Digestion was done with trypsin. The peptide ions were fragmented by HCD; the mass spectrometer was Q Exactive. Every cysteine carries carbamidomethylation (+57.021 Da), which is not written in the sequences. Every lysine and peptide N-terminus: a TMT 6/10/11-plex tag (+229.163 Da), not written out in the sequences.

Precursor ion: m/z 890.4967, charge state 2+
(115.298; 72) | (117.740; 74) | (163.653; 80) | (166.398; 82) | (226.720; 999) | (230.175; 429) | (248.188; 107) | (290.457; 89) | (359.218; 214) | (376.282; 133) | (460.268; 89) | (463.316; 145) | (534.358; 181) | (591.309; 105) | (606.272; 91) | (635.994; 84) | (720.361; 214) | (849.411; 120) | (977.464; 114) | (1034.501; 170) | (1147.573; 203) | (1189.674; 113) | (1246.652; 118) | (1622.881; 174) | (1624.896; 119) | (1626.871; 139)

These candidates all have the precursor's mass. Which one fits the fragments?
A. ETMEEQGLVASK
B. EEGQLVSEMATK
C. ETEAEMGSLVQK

Answer: A (ETMEEQGLVASK). Count the b and y ions that match: 13 for A, 2 for B and 4 for C.

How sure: 99%
Assigned peaks: tag ion = 230.175, b(1) = 359.218, y(1) = 376.282, b(2) = 460.268, y(2) = 463.316, y(3) = 534.358, b(3) = 591.309, b(4) = 720.361, b(5) = 849.411, b(6) = 977.464, b(7) = 1034.501, b(8) = 1147.573, y(9) = 1189.674, b(9) = 1246.652